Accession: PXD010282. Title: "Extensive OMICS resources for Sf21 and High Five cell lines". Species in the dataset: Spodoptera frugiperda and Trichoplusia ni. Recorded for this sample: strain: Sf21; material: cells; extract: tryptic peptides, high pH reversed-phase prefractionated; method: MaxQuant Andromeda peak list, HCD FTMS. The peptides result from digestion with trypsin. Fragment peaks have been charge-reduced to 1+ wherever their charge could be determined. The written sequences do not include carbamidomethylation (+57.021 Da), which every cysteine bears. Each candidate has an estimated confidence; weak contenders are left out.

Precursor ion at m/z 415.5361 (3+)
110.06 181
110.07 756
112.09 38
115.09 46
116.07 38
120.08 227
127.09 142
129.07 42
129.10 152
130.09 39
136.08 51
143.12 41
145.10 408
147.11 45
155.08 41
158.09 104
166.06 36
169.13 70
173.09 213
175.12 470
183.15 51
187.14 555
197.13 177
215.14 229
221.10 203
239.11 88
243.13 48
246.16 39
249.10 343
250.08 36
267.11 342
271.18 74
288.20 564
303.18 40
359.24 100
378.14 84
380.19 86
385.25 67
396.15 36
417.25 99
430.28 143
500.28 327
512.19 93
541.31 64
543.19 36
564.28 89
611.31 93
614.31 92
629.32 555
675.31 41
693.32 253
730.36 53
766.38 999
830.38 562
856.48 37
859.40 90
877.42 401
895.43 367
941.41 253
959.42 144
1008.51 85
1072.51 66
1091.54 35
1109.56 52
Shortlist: {"ATIEHEM[+15.9949]ELR": "99%"}
Mods: oxidation on M7; Monoisotopic mass: 1243.5867 Da; Mass error: -0.2 ppm; Intensity explained: 60%; Measured neutral mass: 1243.586 Da
Peak identities:
110.06 181 n/a
110.07 756 immonium H
112.09 38 immonium R-NH3
115.09 46 n/a
116.07 38 n/a
120.08 227 n/a
127.09 142 n/a
129.07 42 n/a
129.10 152 n/a
130.09 39 n/a
136.08 51 n/a
143.12 41 n/a
145.10 408 a2
147.11 45 n/a
155.08 41 b2-H2O
158.09 104 y1-NH3
166.06 36 n/a
169.13 70 n/a
173.09 213 b2
175.12 470 y1
183.15 51 n/a
187.14 555 n/a
197.13 177 n/a
215.14 229 n/a
221.10 203 n/a
239.11 88 n/a
243.13 48 n/a
246.16 39 n/a
249.10 343 n/a
250.08 36 n/a
267.11 342 n/a
271.18 74 y2-NH3
288.20 564 y2
303.18 40 n/a
359.24 100 n/a
378.14 84 internal EHE-H2O
380.19 86 internal IEH
385.25 67 n/a
396.15 36 internal EHE
417.25 99 y3
430.28 143 n/a
500.28 327 y4-CH4SO
512.19 93 n/a
541.31 64 n/a
543.19 36 internal EHEM[+15.9949]
564.28 89 y4
611.31 93 n/a
614.31 92 n/a
629.32 555 y5-CH4SO
675.31 41 y5-H2O
693.32 253 y5
730.36 53 n/a
766.38 999 y6-CH4SO
830.38 562 y6
856.48 37 n/a
859.40 90 n/a
877.42 401 n/a
895.43 367 y7-CH4SO
941.41 253 y7-H2O
959.42 144 y7
1008.51 85 y8-CH4SO
1072.51 66 y8
1091.54 35 n/a
1109.56 52 y9-CH4SO